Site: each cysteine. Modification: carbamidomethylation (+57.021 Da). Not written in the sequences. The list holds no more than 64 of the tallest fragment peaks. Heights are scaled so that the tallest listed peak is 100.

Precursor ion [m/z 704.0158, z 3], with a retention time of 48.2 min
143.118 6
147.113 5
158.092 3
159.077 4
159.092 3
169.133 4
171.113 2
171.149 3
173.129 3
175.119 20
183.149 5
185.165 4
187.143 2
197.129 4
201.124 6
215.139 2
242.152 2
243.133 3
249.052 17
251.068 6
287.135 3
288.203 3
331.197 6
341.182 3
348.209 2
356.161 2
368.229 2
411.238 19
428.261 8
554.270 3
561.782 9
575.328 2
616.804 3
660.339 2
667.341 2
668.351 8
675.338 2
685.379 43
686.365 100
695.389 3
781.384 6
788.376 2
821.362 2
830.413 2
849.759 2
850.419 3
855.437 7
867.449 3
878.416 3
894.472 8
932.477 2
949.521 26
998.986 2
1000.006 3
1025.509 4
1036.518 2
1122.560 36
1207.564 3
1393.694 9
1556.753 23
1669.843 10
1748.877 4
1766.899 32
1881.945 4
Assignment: IDDPIYGTYYVDHINRR, 99%
Elemental formula: C95H140N26O29 | Calculated monoisotopic mass: 2109.0280 Da | Precursor error: -1.1 ppm | Cleavages seen: 8 of 16 | From protein: Membrane-associated guanylate kinase, WW and PDZ domain-containing protein 2 (MAGI2, Q86UL8) | Protein positions: 357-373 | Neutral mass: 2109.026 Da
Peak assignments: 175.12: y1+, 348.21: y5++, 1393.69: y11+, 1556.75: y12+, 1669.84: y13+, 1766.90: y14+, 1881.95: y15+, 998.99: y16++, 158.09: y1-NH3+, 660.34: y10-NH3++, 1748.88: y14-H2O+, 932.48: y15-H2O++, 201.12: a2+

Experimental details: Sample from Homo sapiens. Conditions of this sample: material: laser-microdissected glomeruli (FFPE kidney biopsy); clinical group: C3 glomerulonephritis. The protein sample was treated with trypsin for digestion.